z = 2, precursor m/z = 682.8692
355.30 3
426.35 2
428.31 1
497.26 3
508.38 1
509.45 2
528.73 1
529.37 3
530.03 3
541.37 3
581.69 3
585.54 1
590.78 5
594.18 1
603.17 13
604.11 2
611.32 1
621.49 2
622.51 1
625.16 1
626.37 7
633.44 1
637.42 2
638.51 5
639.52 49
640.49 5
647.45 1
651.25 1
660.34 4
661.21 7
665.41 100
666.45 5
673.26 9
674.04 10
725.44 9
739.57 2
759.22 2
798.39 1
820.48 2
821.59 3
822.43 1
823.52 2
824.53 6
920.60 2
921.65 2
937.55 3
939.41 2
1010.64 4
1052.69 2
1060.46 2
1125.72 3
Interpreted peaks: y3 (355.30), y5 (497.26), b5 (541.37), b6 (640.49), precursor-H2O++ (674.04), y7 (725.44), b7 (739.57), y8 (824.53), y9-NH3 (920.60), y9 (937.55), b10 (1010.64), b11 (1125.72)
Proposed peptide: LAQDLVVEAADSK[+6.0201]
Estimated confidence: confident, 99%
Not ruled out: none
Modifications: a heavy SILAC label on K13; Formula: C52[13C]6H99N15O22; Intensity explained: 17%; From protein: Dystonin (Dst, Q91ZU6); Location: 5055-5067; Species: Mus musculus; Observed mass: 1363.724 Da; Order not shown by the fragments: L1-D4, S12-K13

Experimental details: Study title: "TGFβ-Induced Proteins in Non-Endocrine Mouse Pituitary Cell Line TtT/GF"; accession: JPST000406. Source species: Mus musculus. Sample details: strain: TtT/GF; material: cultured cells; silac mix: vehicle (light) and TGFβ (heavy); fraction: fraction 2. Enzyme: trypsin. Recorded on LTQ Orbitrap. The fragment scans are low resolution (about ±0.5 m/z).